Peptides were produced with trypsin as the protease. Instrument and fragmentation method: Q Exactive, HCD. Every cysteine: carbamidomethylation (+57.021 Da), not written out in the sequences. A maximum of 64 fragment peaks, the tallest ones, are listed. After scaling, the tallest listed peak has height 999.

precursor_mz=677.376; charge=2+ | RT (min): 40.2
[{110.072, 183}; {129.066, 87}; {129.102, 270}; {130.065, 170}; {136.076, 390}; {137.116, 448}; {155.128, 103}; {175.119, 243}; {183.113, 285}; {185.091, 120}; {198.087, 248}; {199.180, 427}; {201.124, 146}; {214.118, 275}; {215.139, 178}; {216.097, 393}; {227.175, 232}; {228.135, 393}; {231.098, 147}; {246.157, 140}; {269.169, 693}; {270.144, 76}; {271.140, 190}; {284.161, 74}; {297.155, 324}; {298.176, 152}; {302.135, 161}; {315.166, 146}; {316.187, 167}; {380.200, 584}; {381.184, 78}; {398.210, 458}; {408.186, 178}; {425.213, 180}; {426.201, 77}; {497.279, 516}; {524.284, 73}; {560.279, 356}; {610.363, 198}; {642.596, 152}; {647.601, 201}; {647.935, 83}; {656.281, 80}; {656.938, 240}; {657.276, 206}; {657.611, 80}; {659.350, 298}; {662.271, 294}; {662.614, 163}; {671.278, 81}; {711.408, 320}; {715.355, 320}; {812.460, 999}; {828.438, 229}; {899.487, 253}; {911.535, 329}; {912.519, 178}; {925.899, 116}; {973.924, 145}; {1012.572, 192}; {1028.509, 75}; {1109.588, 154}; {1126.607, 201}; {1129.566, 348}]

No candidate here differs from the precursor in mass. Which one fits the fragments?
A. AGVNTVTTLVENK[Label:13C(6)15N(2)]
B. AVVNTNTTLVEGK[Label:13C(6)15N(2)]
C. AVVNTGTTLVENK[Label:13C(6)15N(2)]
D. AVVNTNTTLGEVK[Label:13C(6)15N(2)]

Candidate A, AGVNTVTTLVENK[Label:13C(6)15N(2)]. Matches among the b and y ions: 12 for A, 1 for B, 7 for C and 1 for D.

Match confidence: 99%
Fragment assignments:
| m/z | ion |
|---|---|
| 129.07 | b2 |
| 137.12 | y1-H2O |
| 155.13 | y1 |
| 228.14 | b3 |
| 269.17 | y2 |
| 271.14 | int(GVN) |
| 297.16 | int(VNT-H2O) |
| 298.18 | int(TTL-H2O) |
| 315.17 | int(VNT) |
| 316.19 | int(TTL) |
| 380.20 | y3-H2O |
| 381.18 | y3-NH3 |
| 398.21 | y3 |
| 425.21 | b5-H2O |
| 426.20 | b5-NH3 |
| 497.28 | y4 |
| 524.28 | b6-H2O |
| 610.36 | y5 |
| 711.41 | y6 |
| 812.46 | y7 |
| 911.54 | y8 |
| 1012.57 | y9 |
| 1109.59 | y10-NH3 |
| 1126.61 | y10 |